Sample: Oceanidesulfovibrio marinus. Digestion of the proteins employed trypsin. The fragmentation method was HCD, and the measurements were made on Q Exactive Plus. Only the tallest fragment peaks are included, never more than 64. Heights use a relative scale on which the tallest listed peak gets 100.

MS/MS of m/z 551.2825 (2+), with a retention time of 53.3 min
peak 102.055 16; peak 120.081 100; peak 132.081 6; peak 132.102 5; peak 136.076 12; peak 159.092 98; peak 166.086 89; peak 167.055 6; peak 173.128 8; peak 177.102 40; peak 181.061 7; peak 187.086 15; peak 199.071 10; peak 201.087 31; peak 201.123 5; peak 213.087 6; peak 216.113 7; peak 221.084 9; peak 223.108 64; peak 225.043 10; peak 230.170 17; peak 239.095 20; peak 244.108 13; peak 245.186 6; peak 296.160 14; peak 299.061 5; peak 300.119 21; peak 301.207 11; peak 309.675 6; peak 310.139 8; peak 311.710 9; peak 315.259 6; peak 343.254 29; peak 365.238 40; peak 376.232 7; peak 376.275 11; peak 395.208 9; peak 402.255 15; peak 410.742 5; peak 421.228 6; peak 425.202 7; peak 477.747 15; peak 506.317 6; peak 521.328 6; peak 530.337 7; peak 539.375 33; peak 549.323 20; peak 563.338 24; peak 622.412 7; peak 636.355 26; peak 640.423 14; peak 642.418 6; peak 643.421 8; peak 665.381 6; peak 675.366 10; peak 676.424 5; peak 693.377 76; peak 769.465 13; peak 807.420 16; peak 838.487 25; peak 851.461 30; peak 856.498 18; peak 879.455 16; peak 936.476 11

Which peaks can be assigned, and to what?
Imm-F at 120.081; Imm-W at 159.092; y1 at 166.086; b5 at 693.377; y2 at 223.108; a6 at 851.461; b4 at 636.355; b3 at 549.323; tag ion at 230.170; b6 at 879.455; b2 at 402.255; internal GW at 244.108; b7 at 936.476; b1 at 301.207; b5-18 at 675.366; internal GW-28 at 216.113; a5 at 665.381; a3 at 521.328

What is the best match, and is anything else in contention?
(tmt)-ATFSGWGF
Match probability: 99%

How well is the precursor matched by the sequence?
Compared with the calculated m/z (551.2820), the error amounts to +1.0 ppm.

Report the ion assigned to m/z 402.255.
Assignment for m/z 402.255: b2, i.e. the first 2 residues (AT), charge 1+.